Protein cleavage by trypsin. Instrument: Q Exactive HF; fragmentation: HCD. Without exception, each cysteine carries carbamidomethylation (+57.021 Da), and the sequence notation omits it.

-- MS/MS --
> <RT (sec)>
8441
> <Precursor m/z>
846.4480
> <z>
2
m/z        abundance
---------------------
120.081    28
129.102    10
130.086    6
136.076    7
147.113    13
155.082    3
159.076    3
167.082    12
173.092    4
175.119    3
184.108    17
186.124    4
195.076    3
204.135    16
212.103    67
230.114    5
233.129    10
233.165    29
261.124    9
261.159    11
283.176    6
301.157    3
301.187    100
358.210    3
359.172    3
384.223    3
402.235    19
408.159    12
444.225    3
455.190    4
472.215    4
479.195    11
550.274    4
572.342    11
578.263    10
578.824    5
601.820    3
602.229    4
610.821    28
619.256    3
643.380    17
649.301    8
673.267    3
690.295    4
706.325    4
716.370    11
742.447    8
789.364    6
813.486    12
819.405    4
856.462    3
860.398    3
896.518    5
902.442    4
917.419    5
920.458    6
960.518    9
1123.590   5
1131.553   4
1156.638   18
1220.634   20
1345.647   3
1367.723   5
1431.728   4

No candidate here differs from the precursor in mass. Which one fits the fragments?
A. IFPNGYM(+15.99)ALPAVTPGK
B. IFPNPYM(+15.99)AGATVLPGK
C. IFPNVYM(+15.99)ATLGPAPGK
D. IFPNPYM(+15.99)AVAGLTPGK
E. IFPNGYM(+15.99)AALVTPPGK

Answer: D

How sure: firm, 99%
Peak identities:
imm(F)	120.081
y1-H2O	129.102
y1-NH3	130.086
imm(Y)	136.076
y1	147.113
internal-PG	155.082
internal-PN-CO	184.108
y2-H2O	186.124
y2	204.135
internal-PN	212.103
internal-PY-CO	233.129
a2	233.165
internal-PY	261.124
b2	261.159
y3-H2O	283.176
y3	301.187
b3	358.210
internal-FPN	359.172
y4-H2O	384.223
y4	402.235
internal-PYM(+15.99)	408.159
internal-PYM(+15.99)A	479.195
y6	572.342
internal-PYM(+15.99)AV	578.263
y12-CH4SO 2+	578.824
y12-H2O 2+	601.820
y12 2+	610.821
internal-PNPYM(+15.99)	619.256
y7	643.380
internal-PYM(+15.99)AVA	649.301
internal-PNPYM(+15.99)A	690.295
y14 2+	716.370
y8	742.447
y9	813.486
y10-CH4SO	896.518
y10	960.518
y11	1123.590
y12-CH4SO	1156.638
y12	1220.634
y14	1431.728